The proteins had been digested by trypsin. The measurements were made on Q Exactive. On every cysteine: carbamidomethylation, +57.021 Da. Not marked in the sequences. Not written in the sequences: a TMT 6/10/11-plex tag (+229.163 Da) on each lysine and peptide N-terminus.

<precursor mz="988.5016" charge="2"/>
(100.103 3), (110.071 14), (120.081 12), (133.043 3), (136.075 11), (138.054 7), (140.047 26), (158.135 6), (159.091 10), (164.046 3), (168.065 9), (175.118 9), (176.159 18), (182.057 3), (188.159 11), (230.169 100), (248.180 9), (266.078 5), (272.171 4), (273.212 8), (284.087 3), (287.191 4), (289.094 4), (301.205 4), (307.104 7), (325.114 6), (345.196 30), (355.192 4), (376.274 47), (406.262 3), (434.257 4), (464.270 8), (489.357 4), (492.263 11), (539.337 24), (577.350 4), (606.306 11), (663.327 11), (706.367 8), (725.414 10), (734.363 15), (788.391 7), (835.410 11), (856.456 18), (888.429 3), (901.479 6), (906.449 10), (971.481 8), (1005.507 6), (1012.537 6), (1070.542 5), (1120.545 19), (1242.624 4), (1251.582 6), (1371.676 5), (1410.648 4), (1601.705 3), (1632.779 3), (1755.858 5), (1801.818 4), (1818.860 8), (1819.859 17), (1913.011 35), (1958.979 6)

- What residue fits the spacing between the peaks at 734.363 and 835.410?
  It works out to 101.047, which fits threonine (T) (residue mass 101.048).

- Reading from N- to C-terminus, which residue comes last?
  That is lysine (K).

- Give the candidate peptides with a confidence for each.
  DFNGATAVDMWYK
P(correct): 0.99

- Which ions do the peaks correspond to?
  120.081 [imm(F)], 136.075 [imm(Y)], 159.091 [imm(W)], 230.169 [cleaved tag], 345.196 [b1], 376.274 [y1], 464.270 [a2], 492.263 [b2], 539.337 [y2], 606.306 [b3], 663.327 [b4], 706.367 [a5], 725.414 [y3], 734.363 [b5], 835.410 [b6], 856.456 [y4], 888.429 [b7-H2O], 906.449 [b7], 971.481 [y5], 1005.507 [b8], 1070.542 [y6], 1120.545 [b9], 1242.624 [y8], 1251.582 [b10]

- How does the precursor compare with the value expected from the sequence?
  Computed m/z 988.5030, giving -1.5 ppm error.